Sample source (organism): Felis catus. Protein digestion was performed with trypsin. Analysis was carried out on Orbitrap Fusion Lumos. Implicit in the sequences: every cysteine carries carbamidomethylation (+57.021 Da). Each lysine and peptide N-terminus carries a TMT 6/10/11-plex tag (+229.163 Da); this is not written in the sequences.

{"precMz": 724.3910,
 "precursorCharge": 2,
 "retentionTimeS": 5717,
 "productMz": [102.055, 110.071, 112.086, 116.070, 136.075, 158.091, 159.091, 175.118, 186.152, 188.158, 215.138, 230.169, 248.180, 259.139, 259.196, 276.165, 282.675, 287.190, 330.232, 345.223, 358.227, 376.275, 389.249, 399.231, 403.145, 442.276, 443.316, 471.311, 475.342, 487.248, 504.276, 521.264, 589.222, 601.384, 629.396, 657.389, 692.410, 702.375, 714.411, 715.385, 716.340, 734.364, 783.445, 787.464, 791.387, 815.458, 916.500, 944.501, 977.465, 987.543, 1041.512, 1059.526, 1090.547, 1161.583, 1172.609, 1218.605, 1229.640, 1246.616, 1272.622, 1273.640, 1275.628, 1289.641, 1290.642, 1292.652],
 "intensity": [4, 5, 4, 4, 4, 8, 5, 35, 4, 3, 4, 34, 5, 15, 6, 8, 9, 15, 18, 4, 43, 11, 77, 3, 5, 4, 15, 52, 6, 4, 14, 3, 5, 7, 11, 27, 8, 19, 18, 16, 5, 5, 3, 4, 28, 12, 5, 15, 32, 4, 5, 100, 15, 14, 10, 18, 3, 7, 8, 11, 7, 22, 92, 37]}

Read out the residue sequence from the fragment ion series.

Precursor at m/z 724.3910 and 2+, hence neutral mass 1446.767 Da.

Starting from water plus a proton (19.018), the y series reads from the C-terminus:
y1 175.118: +156.100 = R
y2 276.165: +101.047 = T
y3 389.249: +113.084 = L/I
y4 504.276: +115.027 = D
y6 734.364: +230.088 = possibly E + T
y7 791.387: +57.023 = G
y8 977.465: +186.078 = W
y9 1090.547: +113.082 = L/I
y10 1161.583: +71.036 = A
Gap between the last y ion and the whole peptide (MH+): 286.19 = G with the terminal +229.16

Stepping through the b ions from the N-terminus, beginning from a proton (1.007):
b1 287.190: +286.183 = G with the terminal +229.16
b2 358.227: +71.037 = A
b3 471.311: +113.084 = L/I
b4 657.389: +186.078 = W
b5 714.411: +57.022 = G
b6 815.458: +101.047 = T
b7 944.501: +129.043 = E
b8 1059.526: +115.025 = D
b9 1172.609: +113.083 = L/I
Subtract the last b ion from the whole peptide (MH+, less water): 257.16 = possibly R + T

We match the spectrum to GALWGTEDITR, calculated mass 1446.767 Da. These steps cannot tell L from I.

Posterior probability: 0.99
Annotated peaks: imm E at 102.06, imm R-NH3 at 112.09, y(1)-NH3 at 158.09, imm W at 159.09, y(1) at 175.12, int IT at 215.14, intact tag at 230.17, y(2)-NH3 at 259.14, a(1) at 259.20, y(2) at 276.17, b(1) at 287.19, a(2) at 330.23, b(2) at 358.23, y(3) at 389.25, int GTED at 403.15, a(3) at 443.32, b(3) at 471.31, y(4)-NH3 at 487.25, y(4) at 504.28, a(4) at 629.40, b(4) at 657.39, b(5) at 714.41, precursor-H2O++ at 715.39, y(6) at 734.36, a(6) at 787.46, y(7) at 791.39, b(6) at 815.46, a(7) at 916.50, b(7) at 944.50, y(8) at 977.47, b(8)-H2O at 1041.51, b(8) at 1059.53, y(9) at 1090.55, y(10) at 1161.58, b(9) at 1172.61